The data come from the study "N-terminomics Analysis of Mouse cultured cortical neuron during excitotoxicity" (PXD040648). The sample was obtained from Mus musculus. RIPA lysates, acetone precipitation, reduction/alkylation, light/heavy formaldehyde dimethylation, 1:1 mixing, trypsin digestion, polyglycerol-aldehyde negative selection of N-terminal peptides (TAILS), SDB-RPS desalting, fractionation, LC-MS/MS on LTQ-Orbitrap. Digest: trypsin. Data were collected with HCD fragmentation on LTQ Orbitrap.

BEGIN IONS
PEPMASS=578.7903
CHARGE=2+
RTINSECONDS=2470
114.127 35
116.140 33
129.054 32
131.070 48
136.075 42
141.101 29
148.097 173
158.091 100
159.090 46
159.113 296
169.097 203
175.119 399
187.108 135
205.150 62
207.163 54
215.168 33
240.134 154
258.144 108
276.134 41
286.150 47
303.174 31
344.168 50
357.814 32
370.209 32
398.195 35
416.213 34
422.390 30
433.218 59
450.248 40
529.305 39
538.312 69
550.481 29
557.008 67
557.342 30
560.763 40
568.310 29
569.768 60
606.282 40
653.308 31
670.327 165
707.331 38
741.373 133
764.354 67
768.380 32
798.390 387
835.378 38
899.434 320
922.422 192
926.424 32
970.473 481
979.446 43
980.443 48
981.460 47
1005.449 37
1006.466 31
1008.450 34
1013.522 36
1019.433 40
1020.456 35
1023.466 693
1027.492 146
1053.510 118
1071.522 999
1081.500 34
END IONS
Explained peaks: 136.075 immonium Y, 158.091 y1-NH3+, 159.113 a2+, 169.097 b2-H2O+, 175.119 y1+, 187.108 b2+, 240.134 b3-H2O+, 258.144 b3+, 276.134 internal-FQ, 286.150 y2-NH3+, 303.174 y2+, 416.213 b5+, 433.218 y3-NH3+, 450.248 y3+, 653.308 y5-NH3+, 670.327 y5+, 707.331 b8+, 741.373 y6+, 798.390 y7+, 899.434 y8+, 970.473 y9+, 1053.510 y10-H2O+, 1071.522 y10+
Ranked matches:
#1 [Dimethyl]-GTATGAGYFQR (90%)
Mods: dimethylation on the N-terminus | Theoretical neutral mass: 1155.5673 Da | Precursor error: -1.1 ppm | Cleavages seen: 9 of 10 | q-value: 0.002 | Protein: Transmembrane protein 254 (Tmem254, P0DN89)